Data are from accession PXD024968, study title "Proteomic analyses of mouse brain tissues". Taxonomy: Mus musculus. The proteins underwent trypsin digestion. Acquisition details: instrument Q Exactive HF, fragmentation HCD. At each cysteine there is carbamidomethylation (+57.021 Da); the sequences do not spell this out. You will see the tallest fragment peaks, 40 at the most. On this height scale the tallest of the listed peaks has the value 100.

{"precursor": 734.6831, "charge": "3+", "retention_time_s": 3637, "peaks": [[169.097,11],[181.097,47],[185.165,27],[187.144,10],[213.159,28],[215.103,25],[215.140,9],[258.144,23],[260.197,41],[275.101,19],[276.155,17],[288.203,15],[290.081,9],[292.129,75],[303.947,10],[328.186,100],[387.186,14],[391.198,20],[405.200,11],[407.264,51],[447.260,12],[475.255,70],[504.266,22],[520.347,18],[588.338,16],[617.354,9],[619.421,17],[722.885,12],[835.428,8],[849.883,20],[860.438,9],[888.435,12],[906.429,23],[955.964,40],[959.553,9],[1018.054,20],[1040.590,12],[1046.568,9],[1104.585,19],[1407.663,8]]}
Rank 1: YQVITNGGQCEAELIVEEK, carrying a sodium ion in place of a proton (+21.982 Da) at an undetermined site
Confidence: tentative
Assignments: 258.144 (y(2)-H2O) | 275.101 (b(2)-NH3) | 276.155 (y(2)) | 292.129 (b(2)) | 387.186 (y(3)-H2O) | 391.198 (b(3)) | 405.200 (y(3)) | 504.266 (y(4)) | 617.354 (y(5)) | 849.883 (y(15)++) | 906.429 (y(16)++) | 955.964 (y(17)++)